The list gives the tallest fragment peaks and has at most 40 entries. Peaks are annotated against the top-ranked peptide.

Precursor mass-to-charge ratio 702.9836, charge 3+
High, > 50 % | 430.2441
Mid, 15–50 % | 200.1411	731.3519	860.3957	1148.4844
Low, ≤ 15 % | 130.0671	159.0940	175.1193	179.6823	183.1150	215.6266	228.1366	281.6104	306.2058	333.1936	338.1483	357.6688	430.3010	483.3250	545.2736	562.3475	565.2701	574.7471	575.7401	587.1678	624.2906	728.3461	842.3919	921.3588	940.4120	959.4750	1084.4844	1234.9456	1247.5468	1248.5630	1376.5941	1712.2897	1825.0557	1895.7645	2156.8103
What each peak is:
* 175.1193 = y1 +R
* 333.1936 = y3 +TG
* 430.2441 = y4 +P
* 215.6266 = y4++
* 545.2736 = y5 +D
* 731.3519 = y6 +W
* 860.3957 = y7 +E
* 959.4750 = y8 +V
* 940.4120 = y16++
* 228.1366 = b2 +NI
* 565.2701 = b5 +AEH
* 728.3461 = b6 +Y
* 1148.4844 = b10
* 574.7471 = b10++
* 1247.5468 = b11 +V
* 624.2906 = b11++
* 1376.5941 = b12 +E
* 357.6688 = y6-NH3++
* 842.3919 = y7-H2O
* 1084.4844 = b10-CH4SO
* 200.1411 = a2
* 338.1483 = AEH internal
* 159.0940 = imm(W)
Peptide: NIAEHYM[+15.9949]ASDVEWDPTGR
Match probability: 99%
Competing matches: nothing close
PTMs: oxidation on M7; Intensity explained: 87%; Bonds covered: 10 of 17; Source protein: Eukaryotic translation initiation factor 3 subunit B (EIF3B, P55884); Organism: Homo sapiens

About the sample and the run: Organism: Homo sapiens. Ion dissociation was performed by HCD.